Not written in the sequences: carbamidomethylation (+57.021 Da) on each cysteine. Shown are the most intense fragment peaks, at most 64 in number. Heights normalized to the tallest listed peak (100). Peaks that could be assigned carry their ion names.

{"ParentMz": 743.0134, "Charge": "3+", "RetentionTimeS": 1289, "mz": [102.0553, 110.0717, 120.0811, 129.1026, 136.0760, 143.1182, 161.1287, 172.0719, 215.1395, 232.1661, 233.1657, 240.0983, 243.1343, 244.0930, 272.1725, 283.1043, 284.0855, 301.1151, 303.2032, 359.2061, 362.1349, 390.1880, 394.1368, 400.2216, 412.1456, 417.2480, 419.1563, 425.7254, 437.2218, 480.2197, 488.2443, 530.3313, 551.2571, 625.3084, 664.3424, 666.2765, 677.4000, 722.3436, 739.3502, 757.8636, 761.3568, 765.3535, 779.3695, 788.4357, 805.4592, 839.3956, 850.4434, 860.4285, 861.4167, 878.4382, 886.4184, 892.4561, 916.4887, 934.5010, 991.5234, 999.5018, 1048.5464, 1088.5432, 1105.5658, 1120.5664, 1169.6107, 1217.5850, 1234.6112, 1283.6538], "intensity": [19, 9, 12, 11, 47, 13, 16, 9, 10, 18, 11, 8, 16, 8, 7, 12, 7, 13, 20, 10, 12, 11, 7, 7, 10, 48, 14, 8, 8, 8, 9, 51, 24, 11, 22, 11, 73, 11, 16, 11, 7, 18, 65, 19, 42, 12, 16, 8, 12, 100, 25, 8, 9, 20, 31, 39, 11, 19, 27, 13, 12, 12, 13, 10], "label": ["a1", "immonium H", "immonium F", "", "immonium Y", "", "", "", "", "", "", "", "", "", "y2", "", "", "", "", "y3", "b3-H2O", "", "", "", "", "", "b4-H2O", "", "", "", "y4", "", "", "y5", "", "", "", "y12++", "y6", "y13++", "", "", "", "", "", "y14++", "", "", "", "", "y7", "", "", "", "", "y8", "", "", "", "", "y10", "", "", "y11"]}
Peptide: ESYGIYACNGILFNHESPR 0.99
Calculated monoisotopic mass: 2226.0164 Da
Cleavages seen: 12 of 18
Source protein: GDP-mannose 4,6-dehydratase (gmd, Q06952)
Residues: 174-192
Taxon: Vibrio cholerae
Measured neutral mass: 2226.018 Da
Order not fixed by the main ion series: E1-I5, G10-I11, P18-R19

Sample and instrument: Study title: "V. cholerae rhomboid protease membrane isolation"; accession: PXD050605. The sample was taken from Vibrio cholerae O1 biovar El Tor str. N16961. Recorded for this sample: strain: N16961; material: membrane fraction; fraction: gel band 10. The sample was digested using trypsin. Run on Orbitrap Fusion Lumos.